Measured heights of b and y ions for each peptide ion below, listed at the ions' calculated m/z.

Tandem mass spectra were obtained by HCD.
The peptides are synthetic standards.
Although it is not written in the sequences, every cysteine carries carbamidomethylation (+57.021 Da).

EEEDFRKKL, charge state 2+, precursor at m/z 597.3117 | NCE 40
pico 132.102 intens. 7 [y1]
pico 259.092 intens. 25 [b2]
pico 260.197 intens. 27 [y2]
pico 346.234 intens. 16 [y5^2]
pico 388.292 intens. 12 [y3]
pico 403.748 intens. 7 [y6^2]
pico 468.269 intens. 11 [y7^2]
pico 531.764 intens. 33 [b8^2]
pico 532.790 intens. 9 [y8^2]
pico 544.393 intens. 20 [y4]
pico 691.461 intens. 100 [y5]
pico 806.332 intens. 8 [b6]
pico 806.488 intens. 58 [y6]
pico 934.427 intens. 19 [b7]
pico 935.531 intens. 65 [y7]
pico 1062.521 intens. 9 [b8]
pico 1064.573 intens. 15 [y8]

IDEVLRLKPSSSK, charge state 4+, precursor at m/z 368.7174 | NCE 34
pico 147.113 intens. 50 [y1]
pico 229.118 intens. 14 [b2]
pico 234.145 intens. 27 [y2]
pico 253.134 intens. 33 [y5^2]
pico 321.177 intens. 29 [y3]
pico 372.236 intens. 8 [y10^3]
pico 408.209 intens. 40 [y4]
pico 415.250 intens. 2 [y11^3]
pico 451.775 intens. 12 [y8^2]
pico 453.593 intens. 10 [y12^3]
pico 505.262 intens. 100 [y5]
pico 508.317 intens. 46 [y9^2]
pico 557.851 intens. 85 [y10^2]
pico 622.372 intens. 14 [y11^2]
pico 633.357 intens. 4 [y6]
pico 726.414 intens. 5 [b6]
pico 746.441 intens. 3 [y7]

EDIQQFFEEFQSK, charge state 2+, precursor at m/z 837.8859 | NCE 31
pico 147.113 intens. 6 [y1]
pico 234.145 intens. 23 [y2]
pico 245.077 intens. 54 [b2]
pico 358.161 intens. 18 [b3]
pico 362.203 intens. 16 [y3]
pico 486.219 intens. 13 [b4]
pico 509.272 intens. 31 [y4]
pico 614.278 intens. 13 [b5]
pico 638.314 intens. 32 [y5]
pico 659.309 intens. 4 [y10^2]
pico 715.851 intens. 3 [y11^2]
pico 761.346 intens. 9 [b6]
pico 767.357 intens. 45 [y6]
pico 908.415 intens. 3 [b7]
pico 914.425 intens. 78 [y7]
pico 1061.494 intens. 100 [y8]
pico 1189.552 intens. 55 [y9]
pico 1317.611 intens. 19 [y10]

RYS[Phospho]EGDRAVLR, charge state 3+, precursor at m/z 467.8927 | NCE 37
pico 175.119 intens. 100 [y1]
pico 288.203 intens. 30 [y2]
pico 307.708 intens. 85 [y5^2]
pico 320.172 intens. 43 [b2]
pico 387.271 intens. 37 [y3]
pico 393.733 intens. 56 [y7^2]
pico 458.254 intens. 8 [y8^2]
pico 458.309 intens. 61 [y4]

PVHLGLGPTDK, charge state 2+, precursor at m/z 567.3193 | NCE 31
pico 147.113 intens. 9 [y1]
pico 197.128 intens. 7 [b2]
pico 262.140 intens. 6 [y2]
pico 334.187 intens. 21 [b3]
pico 363.187 intens. 2 [y3]
pico 447.271 intens. 7 [b4]
pico 460.240 intens. 10 [y4]
pico 469.259 intens. 100 [y9^2]
pico 504.293 intens. 4 [b5]
pico 517.262 intens. 17 [y5]
pico 518.793 intens. 13 [y10^2]
pico 617.377 intens. 5 [b6]
pico 630.346 intens. 5 [y6]
pico 674.398 intens. 5 [b7]
pico 687.367 intens. 53 [y7]
pico 800.451 intens. 41 [y8]
pico 872.499 intens. 2 [b9]
pico 937.510 intens. 29 [y9]
pico 987.526 intens. 4 [b10]
pico 1036.579 intens. 3 [y10]

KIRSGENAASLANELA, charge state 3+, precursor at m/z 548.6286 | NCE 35
pico 203.139 intens. 52 [y2]
pico 242.186 intens. 2 [b2]
pico 393.217 intens. 3 [b7^2]
pico 398.287 intens. 3 [b3]
pico 428.735 intens. 17 [b8^2]
pico 464.254 intens. 37 [b9^2]
pico 507.770 intens. 80 [b10^2]
pico 564.312 intens. 85 [b11^2]
pico 599.831 intens. 100 [b12^2]
pico 656.852 intens. 94 [b13^2]
pico 671.383 intens. 4 [b6]
pico 721.373 intens. 79 [b14^2]
pico 758.392 intens. 4 [y15^2]
pico 777.915 intens. 2 [b15^2]
pico 785.426 intens. 4 [b7]
pico 856.464 intens. 7 [b8]
pico 927.501 intens. 13 [b9]
pico 1014.533 intens. 8 [b10]
pico 1127.617 intens. 5 [b11]
pico 1198.654 intens. 5 [b12]